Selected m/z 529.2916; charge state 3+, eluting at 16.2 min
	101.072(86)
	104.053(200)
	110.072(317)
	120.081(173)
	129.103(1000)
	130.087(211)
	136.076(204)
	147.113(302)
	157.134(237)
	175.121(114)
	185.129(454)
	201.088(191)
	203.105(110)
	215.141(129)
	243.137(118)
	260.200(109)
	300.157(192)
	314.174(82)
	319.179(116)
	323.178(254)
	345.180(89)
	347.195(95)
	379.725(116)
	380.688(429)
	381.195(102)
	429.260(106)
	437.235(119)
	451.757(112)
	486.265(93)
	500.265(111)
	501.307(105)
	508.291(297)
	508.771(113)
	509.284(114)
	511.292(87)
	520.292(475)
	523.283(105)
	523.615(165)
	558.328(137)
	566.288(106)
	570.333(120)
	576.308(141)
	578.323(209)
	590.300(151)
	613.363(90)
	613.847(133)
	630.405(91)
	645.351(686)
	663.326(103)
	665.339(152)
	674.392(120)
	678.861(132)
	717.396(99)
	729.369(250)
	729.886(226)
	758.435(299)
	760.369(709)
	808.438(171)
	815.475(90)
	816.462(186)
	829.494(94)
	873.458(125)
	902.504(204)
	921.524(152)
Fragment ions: 147.113 (y1), 260.200 (y2), 570.333 (y4), 808.438 (y6), 921.524 (y7), 578.323 (y9^2+), 678.861 (y11^2+), 665.339 (b6), 508.771 (b9^2+), 590.300 (b10^2+), 129.103 (y1-18), 130.087 (y1-17), 300.157 (b3-17), 523.283 (precursor-18^3+), 523.615 (precursor-17^3+), 110.072 (immonium H), 120.081 (immonium F), 136.076 (immonium Y)
Top hit: KTSNPHITHYFIK
Confidence in the match: 0.99
Backbone bonds with an ion: 8 of 12
Measured neutral mass: 1584.853 Da
Residues the ladder does not order: K1-T2, S3-N4, P5-H6, T8-H9

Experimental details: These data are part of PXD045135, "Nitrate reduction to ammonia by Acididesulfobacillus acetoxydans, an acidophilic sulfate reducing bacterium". Biological source: Acididesulfobacillus acetoxydans. The sample: strain: DSM 29876; material: cells; medium: anoxic basal medium with glycerol and yeast extract; time: mid-exponential phase; treatment: nitrate as electron acceptor (20 mM nitrate). Digestion of the proteins employed trypsin. These are HCD spectra acquired on Orbitrap Exploris 480.